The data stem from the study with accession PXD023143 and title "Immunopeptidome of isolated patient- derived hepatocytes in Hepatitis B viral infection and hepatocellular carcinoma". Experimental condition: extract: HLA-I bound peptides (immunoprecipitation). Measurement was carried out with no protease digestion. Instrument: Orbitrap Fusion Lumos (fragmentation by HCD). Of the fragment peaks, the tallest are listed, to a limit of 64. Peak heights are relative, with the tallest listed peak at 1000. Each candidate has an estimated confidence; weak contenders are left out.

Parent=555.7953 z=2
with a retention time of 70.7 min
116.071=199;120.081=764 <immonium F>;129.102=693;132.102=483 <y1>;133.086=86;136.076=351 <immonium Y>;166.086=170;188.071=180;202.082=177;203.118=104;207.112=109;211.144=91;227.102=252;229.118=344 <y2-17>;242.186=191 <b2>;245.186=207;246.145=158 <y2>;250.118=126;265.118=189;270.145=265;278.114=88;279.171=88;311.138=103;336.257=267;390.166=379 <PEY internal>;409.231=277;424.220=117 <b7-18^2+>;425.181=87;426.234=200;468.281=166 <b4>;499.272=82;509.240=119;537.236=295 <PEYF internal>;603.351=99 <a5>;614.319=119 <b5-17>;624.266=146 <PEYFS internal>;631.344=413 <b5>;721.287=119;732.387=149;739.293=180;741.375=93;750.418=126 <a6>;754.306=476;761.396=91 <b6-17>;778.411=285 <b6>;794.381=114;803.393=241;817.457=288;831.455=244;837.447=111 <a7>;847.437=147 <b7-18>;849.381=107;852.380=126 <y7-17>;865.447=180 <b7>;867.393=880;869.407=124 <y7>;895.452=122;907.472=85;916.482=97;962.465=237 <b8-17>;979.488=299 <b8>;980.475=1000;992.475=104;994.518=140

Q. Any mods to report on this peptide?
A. No reportable modification.

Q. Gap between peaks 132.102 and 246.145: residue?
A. The interval measures 114.043 and matches asparagine (N), residue mass 114.043.

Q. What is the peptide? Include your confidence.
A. KLPEYFSNL (0.99)

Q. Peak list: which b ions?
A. b2, b4, b5, b6, b7 and b8.

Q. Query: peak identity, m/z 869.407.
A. The peak at m/z 869.407 belongs to y7, i.e. the last 7 residues (PEYFSNL), charge 1+.

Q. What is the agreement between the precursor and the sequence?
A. Expected m/z 555.7951; deviation +0.3 ppm.

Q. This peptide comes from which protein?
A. Toll-like receptor 4 (TLR4, O00206), residues 166 to 174.